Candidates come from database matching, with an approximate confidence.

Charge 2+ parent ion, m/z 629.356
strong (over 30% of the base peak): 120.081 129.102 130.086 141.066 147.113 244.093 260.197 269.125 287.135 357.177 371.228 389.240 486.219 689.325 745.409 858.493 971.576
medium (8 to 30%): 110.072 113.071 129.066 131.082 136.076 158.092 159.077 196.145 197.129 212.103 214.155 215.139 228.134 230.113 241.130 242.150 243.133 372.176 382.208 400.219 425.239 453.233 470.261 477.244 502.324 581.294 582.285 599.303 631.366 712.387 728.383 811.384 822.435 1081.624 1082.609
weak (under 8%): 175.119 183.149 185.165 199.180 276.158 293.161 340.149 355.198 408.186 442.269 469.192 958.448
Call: GTQLLNEIEIK
Confidence in the match: 0.99
Modifications: none
Intensity explained: 74%
Cleavages seen: 9 of 10
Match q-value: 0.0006
Peaks accounted for: y1-H2O 129.102 | y1-NH3 130.086 | a2 131.082 | b2-H2O 141.066 | y1 147.113 | b2 159.077 | TQ-H2O internal 212.103 | QL-CO internal 214.155 | EI-CO internal 215.139 | LN internal 228.134 | TQ internal 230.113 | QL internal 242.150 | EI internal 243.133 | NE internal 244.093 | y2 260.197 | b3-H2O 269.125 | b3 287.135 | LNE internal 357.177 | y3-H2O 371.228 | EIE internal 372.176 | b4-H2O 382.208 | y3 389.240 | b4 400.219 | LLNE internal 470.261 | NEIE internal 486.219 | y4 502.324 | y5 631.366 | y6-NH3 728.383 | y6 745.409 | y7 858.493 | y8 971.576 | y9-H2O 1081.624 | y9-NH3 1082.609

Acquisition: The study's record names Spodoptera frugiperda and Trichoplusia ni. Sample details: strain: Sf21; material: cells; extract: tryptic peptides, high pH reversed-phase prefractionated; method: MaxQuant Andromeda peak list, HCD FTMS. Proteolysis was carried out with trypsin. Fragments with a clear isotope pattern were recalculated as singly charged ions.